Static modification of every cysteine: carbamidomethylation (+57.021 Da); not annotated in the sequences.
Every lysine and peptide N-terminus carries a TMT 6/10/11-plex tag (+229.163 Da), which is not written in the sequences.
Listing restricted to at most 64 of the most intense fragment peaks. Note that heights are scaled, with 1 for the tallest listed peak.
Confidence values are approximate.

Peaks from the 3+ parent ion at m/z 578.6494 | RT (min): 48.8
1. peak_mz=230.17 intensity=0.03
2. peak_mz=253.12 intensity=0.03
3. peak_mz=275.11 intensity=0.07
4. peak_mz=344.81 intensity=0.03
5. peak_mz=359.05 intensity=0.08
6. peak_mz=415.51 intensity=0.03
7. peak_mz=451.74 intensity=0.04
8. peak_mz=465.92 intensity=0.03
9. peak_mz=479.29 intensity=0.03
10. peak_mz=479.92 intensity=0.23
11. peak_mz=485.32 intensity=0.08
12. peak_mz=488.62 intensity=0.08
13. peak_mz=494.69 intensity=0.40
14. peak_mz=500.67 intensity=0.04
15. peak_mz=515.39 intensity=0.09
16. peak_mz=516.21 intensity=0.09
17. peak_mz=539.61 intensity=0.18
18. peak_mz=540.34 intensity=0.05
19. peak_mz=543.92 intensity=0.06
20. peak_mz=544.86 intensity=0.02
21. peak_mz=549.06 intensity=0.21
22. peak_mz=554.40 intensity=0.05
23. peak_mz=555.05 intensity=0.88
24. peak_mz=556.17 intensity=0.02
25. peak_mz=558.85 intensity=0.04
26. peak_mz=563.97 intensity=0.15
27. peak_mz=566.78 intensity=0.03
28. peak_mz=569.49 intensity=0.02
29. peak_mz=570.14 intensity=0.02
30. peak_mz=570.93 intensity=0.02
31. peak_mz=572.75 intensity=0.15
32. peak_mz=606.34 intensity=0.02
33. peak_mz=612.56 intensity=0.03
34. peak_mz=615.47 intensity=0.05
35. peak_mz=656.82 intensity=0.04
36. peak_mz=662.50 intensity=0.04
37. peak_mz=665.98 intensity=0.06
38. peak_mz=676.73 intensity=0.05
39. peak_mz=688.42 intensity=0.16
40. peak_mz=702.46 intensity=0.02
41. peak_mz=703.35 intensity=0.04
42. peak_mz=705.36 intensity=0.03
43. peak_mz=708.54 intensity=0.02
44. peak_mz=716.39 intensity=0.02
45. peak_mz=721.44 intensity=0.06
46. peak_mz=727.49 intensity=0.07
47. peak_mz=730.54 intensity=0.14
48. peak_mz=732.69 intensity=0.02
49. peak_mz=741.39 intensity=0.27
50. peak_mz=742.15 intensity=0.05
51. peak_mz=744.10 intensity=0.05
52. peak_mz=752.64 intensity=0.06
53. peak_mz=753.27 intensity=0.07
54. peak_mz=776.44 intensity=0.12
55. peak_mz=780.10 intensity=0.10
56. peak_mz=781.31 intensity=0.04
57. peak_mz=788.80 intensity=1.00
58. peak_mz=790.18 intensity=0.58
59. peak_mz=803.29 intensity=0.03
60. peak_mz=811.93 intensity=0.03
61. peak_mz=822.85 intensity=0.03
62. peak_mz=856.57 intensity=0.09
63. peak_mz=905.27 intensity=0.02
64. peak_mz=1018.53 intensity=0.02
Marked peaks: 253.12 -> y2, 705.36 -> y6, 776.44 -> y7, 905.27 -> y8, 1018.53 -> y9, 716.39 -> b2, 479.92 -> b4++, 515.39 -> b5++, 558.85 -> b6++, 615.47 -> b7++, 665.98 -> b8++, 741.39 -> b9++, 688.42 -> y10++ or a2, 572.75 -> parent-H2O+++
Possible identities:
#1 EKLEASITEYA + a sodium ion in place of a proton (+21.982 Da) (site open) (confidence 0.90)
Source protein: Thioredoxin (Txn, P10639) | Species: Mus musculus | Precursor neutral mass: 1732.926 Da

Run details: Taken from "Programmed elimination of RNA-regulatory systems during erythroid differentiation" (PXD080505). Organisms in this study: Homo sapiens and Mus musculus. The sample: material: sorted blood reticulocytes; method: TMT multiplexed, SPS-MS3 with FAIMS; fraction: BPRP fraction 01. Enzymatic digestion was performed using trypsin. Ion dissociation was performed by CID. Expect fragment mass errors of up to 0.5 m/z.